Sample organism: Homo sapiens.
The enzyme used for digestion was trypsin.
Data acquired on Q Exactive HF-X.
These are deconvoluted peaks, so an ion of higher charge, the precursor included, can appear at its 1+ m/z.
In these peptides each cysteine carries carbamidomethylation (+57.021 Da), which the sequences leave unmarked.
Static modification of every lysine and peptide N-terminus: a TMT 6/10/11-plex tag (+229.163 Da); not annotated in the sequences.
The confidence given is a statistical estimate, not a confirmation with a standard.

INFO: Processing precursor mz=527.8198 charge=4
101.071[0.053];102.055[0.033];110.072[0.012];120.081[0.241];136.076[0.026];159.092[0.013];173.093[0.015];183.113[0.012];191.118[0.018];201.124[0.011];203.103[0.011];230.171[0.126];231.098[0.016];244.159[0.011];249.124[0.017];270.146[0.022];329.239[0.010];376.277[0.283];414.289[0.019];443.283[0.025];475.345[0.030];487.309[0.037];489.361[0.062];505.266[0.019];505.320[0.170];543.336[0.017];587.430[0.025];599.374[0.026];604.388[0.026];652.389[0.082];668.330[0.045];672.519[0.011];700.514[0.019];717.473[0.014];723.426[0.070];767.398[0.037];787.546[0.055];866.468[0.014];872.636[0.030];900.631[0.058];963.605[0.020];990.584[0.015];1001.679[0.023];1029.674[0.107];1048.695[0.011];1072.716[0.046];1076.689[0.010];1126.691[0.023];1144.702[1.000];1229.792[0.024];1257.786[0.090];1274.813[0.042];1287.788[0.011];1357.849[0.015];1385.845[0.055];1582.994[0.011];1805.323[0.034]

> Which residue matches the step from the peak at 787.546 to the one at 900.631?
The difference is 113.085, which corresponds to leucine or isoleucine (L/I), residue mass 113.084.

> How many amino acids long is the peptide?
It has 12 residues.

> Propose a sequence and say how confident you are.
KISLEDIQAFEK (very high)

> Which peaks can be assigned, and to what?
101.07  Q immonium
102.06  E immonium
120.08  F immonium
183.11  int IS-18
201.12  int IS
230.17  intact tag
244.16  y2-18^2+
376.28  y1
487.31  y2-18
505.32  y2
587.43  b1
652.39  y3
672.52  a2
700.51  b2
723.43  y4
787.55  b3
872.64  a4
900.63  b4
1001.68  a5
1029.67  b5
1126.69  b6-18
1144.70  b6
1229.79  a7
1257.79  b7
1357.85  a8
1385.85  b8

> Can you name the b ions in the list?
b1, b2, b3, b4, b5, b6, b7 and b8.